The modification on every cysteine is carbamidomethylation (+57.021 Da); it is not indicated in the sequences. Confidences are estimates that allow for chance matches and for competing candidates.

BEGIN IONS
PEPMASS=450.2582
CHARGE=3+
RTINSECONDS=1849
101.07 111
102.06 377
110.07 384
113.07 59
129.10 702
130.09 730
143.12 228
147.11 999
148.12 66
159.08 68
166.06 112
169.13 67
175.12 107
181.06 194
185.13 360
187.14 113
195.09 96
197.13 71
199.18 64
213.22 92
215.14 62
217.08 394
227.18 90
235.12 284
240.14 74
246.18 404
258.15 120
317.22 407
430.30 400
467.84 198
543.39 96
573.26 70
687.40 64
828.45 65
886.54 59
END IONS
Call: VPHGEQGTIIAVK (prob. 0.99)
Modified residues: none | Elemental formula: C60H101N17O18 | Theoretical neutral mass: 1347.7510 Da | Precursor mass error: +1.3 ppm | Bonds covered: 6 of 12 | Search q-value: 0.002 | Observed mass: 1347.753 Da | Stretches of unproven order: V1-P2, H3-T8
Identified fragments:
imm Q: 101.07
imm E: 102.06
imm H: 110.07
y1-H2O: 129.10
y1-NH3: 130.09
y1: 147.11
y1 iso1: 148.12
GT internal: 159.08
a2: 169.13
IA internal: 185.13
TI-CO internal: 187.14
HG internal: 195.09
b2: 197.13
II-CO internal: 199.18
TI internal: 215.14
II internal: 227.18
PH internal: 235.12
y2: 246.18
y3: 317.22
y4: 430.30
y5: 543.39

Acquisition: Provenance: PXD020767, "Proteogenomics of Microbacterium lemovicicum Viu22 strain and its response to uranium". The biological source of the sample is Microbacterium sp. LEw-1055. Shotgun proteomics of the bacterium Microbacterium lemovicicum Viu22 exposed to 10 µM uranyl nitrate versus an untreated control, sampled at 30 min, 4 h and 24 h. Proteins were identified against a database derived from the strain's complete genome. Sample details: strain: Viu22. The proteins had been digested by trypsin. Instrument = Q Exactive HF.